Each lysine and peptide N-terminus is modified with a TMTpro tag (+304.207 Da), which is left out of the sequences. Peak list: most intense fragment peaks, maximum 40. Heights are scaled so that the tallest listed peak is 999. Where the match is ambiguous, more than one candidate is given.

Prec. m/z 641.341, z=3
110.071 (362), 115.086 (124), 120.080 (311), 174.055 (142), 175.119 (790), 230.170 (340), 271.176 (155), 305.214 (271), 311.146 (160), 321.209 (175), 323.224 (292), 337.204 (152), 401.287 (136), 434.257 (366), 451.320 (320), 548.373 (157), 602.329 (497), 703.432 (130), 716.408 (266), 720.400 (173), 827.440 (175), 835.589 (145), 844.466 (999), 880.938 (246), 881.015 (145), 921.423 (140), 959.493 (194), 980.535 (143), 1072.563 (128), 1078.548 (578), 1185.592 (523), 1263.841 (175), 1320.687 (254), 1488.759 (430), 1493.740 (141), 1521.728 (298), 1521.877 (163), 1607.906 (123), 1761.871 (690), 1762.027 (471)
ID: EFRPEDQPW(diox)LLR (90%)
Calculated mass: 1921.0019 Da
Intensity explained: 55%
Bond coverage: 7 of 11
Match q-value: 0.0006
Taxon: Mus musculus
Residues whose order the peaks leave open: F2-R3, P4-E5, P8-W9
Fragment annotation: [(120.080, "immonium F"), (175.119, "y1"), (271.176, "y2-NH3"), (305.214, "cleaved tag"), (401.287, "y3"), (434.257, "b1"), (602.329, "y4-NH3"), (716.408, "y5"), (720.400, "b3-NH3"), (827.440, "y6-NH3"), (844.466, "y6"), (959.493, "y7"), (1078.548, "b6"), (1185.592, "y9"), (1488.759, "y11"), (1493.740, "a9"), (1521.728, "b9")]

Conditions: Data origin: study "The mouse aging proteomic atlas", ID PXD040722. Organism of origin: Mus musculus. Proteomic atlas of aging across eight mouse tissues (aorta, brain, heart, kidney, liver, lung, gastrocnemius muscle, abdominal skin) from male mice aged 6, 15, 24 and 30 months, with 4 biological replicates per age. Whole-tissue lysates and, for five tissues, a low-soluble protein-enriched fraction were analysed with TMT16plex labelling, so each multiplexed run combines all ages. The enzyme used for digestion was trypsin. Which instrument? Orbitrap Fusion Lumos.